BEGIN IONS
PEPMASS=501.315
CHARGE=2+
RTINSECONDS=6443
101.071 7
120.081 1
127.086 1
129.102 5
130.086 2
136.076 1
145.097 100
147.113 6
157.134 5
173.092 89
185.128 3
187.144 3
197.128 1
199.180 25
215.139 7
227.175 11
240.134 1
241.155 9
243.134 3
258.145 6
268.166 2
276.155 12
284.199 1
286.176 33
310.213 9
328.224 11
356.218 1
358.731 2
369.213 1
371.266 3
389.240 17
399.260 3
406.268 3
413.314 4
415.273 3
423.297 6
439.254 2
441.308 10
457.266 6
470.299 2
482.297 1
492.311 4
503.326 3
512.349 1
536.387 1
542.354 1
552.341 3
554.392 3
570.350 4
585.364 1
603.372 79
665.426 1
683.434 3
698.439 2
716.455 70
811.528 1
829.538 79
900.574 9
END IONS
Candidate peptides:
* TALITLLEK - 99%
PTMs: none | Molecular formula: C46H84N10O14 | Calculated mass: 1000.6168 Da | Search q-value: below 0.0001 | Measured neutral mass: 1000.615 Da | Order not shown by the fragments: T5-L6
Annotation: {"y1-H2O": 129.102, "y1-NH3": 130.086, "a2": 145.097, "y1": 147.113, "internal AL-CO": 157.134, "b2": 173.092, "internal AL": 185.128, "internal IT-CO": 187.144, "internal IT-H2O": 197.128, "internal LI-CO": 199.180, "internal IT": 215.139, "internal LI": 227.175, "internal LE": 243.134, "y2-H2O": 258.145, "b3-H2O": 268.166, "y2": 276.155, "b3": 286.176, "internal LIT-H2O": 310.213, "internal LIT": 328.224, "internal LLE": 356.218, "y6(2+)": 358.731, "a4": 371.266, "y3": 389.240, "b4": 399.260, "y7-H2O(2+)": 406.268, "y7(2+)": 415.273, "internal LITL": 441.308, "internal TLLE": 457.266, "b5-H2O": 482.297, "precursor-H2O(2+)": 492.311, "y5-H2O": 585.364, "y5": 603.372, "y6-H2O": 698.439, "y6": 716.455, "y7-H2O": 811.528, "y7": 829.538, "y8": 900.574}

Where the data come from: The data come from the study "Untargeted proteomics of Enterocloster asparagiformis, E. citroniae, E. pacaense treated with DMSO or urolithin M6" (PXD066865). Sample conditions: material: cell lysate; treatment: vehicle (DMSO); time: 4 h. Peptides were generated by digestion with trypsin. Data acquired on Orbitrap Fusion.